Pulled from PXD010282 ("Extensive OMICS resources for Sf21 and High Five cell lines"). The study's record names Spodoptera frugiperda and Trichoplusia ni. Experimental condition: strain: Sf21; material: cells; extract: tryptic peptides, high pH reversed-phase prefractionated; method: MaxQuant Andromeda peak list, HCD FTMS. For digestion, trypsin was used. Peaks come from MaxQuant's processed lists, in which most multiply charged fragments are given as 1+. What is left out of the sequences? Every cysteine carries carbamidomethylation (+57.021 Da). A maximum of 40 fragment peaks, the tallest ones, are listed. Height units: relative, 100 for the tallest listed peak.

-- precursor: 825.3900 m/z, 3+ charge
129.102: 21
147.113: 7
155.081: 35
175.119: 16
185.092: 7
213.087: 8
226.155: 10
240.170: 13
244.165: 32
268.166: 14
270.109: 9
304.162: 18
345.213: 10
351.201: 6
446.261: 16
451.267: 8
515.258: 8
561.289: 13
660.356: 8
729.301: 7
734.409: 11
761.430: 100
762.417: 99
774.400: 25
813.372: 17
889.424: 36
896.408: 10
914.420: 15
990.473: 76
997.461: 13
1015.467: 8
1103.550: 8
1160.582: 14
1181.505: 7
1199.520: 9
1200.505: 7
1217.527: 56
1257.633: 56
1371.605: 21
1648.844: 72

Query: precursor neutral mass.
Applying (m/z − 1.00728) × 3 yields 2473.148 Da.

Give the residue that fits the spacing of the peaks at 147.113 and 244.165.
Gap 97.052: proline (P), residue mass 97.053.

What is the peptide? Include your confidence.
KPAENGTDTTSDPGITN(deam)NVDTTPK
Confidence: probable

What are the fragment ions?
129.102 is y1-H2O | 147.113 is y1 | 155.081 is PG internal | 185.092 is DP-CO internal | 213.087 is DP internal | 226.155 is b2 | 244.165 is y2 | 268.166 is PGI internal | 270.109 is DPG internal | 345.213 is y3 | 446.261 is y4 | 561.289 is y5 | 660.356 is y6 | 774.400 is y7 | 813.372 is b8 | 889.424 is y8 | 896.408 is b9-H2O | 914.420 is b9 | 990.473 is y9 | 997.461 is b10-H2O | 1015.467 is b10 | 1103.550 is y10 | 1160.582 is y11 | 1199.520 is b12-H2O | 1200.505 is b12-NH3 | 1217.527 is b12 | 1257.633 is y12 | 1371.605 is b14

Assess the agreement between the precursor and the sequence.
The calculated m/z equals 825.3892; accordingly, the error equals +1.0 ppm.